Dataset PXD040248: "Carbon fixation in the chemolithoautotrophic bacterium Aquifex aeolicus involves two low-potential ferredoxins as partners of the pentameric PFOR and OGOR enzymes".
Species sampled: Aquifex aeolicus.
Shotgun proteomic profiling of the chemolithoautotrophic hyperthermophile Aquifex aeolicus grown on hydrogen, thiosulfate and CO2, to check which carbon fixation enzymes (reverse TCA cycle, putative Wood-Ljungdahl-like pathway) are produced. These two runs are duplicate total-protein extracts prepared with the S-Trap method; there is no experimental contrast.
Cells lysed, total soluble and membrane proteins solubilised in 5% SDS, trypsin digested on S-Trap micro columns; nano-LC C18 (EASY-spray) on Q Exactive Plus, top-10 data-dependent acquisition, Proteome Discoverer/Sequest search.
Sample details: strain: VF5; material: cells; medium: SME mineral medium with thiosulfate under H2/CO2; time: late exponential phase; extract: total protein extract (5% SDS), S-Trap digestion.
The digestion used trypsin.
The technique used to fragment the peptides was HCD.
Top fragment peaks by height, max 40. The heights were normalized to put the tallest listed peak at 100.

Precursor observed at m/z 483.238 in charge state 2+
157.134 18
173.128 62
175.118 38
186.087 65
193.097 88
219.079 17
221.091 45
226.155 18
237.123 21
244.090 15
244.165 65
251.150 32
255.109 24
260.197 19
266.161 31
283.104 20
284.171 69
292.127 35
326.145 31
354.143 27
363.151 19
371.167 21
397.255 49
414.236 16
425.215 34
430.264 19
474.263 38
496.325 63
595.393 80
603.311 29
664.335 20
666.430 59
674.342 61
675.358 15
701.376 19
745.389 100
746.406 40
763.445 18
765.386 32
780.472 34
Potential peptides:
  GYAAEGIER, high, 99%
PTMs: none | Elemental formula: C41H64N12O15 | Share of listed intensity explained: 29% | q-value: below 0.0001 | Organism: Aquifex aeolicus | Observed mass: 964.461 Da
Ion assignments:
745.389,y7+
193.097,a2+
674.342,y6+
221.091,b2+
474.263,y4+
175.118,y1+
292.127,b3+
603.311,y5+